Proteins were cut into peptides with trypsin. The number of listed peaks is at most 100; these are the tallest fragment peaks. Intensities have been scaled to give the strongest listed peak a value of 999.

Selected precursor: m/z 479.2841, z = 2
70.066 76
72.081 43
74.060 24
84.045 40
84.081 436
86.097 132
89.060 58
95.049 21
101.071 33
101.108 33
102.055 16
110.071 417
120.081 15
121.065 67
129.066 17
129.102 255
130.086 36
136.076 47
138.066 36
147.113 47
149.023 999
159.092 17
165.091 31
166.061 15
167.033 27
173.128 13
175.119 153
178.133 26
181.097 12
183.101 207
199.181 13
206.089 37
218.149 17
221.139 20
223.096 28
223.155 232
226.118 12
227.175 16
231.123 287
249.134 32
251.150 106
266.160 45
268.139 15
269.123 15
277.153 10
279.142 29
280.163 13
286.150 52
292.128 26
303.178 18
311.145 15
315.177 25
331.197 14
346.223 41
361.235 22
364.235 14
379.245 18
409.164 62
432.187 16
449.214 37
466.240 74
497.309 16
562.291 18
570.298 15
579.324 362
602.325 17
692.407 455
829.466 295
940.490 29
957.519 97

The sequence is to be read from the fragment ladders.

Neutral precursor mass: 956.554 Da, from m/z 479.2841 at charge 2+.

Series: y; read from: C-terminus; start: water plus a proton (19.018):
y1 175.119: +156.101 = R
y2 303.178: +128.059 = Q
y3 466.240: +163.062 = Y
y4 579.324: +113.084 = L/I
y5 692.407: +113.083 = L/I
y6 829.466: +137.059 = H
Beyond the last y ion, up to the whole peptide (MH+): 128.09 = K

The b series goes from the N-terminus, and its starting value is a proton (1.007):
b2 266.160: +265.153 = possibly H + K
b3 379.245: +113.085 = L/I

The matching peptide is KHILYQR; 956.556 Da is its calculated mass. The ladders do not distinguish L from I.

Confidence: 0.99
Annotated peaks: {"Q-17 immonium": 84.045, "K-17 immonium": 84.081, "L/I immonium": 86.097, "Q immonium": 101.071, "a1": 101.108, "H immonium": 110.071, "Y immonium": 136.076, "y1": 175.119, "b2-17": 249.134, "b2": 266.160, "y2-17": 286.150, "y2": 303.178, "b3-18": 361.235, "internal-HIL": 364.235, "b3": 379.245, "y3-17": 449.214, "y3": 466.240, "y4": 579.324, "y5": 692.407, "y6": 829.466}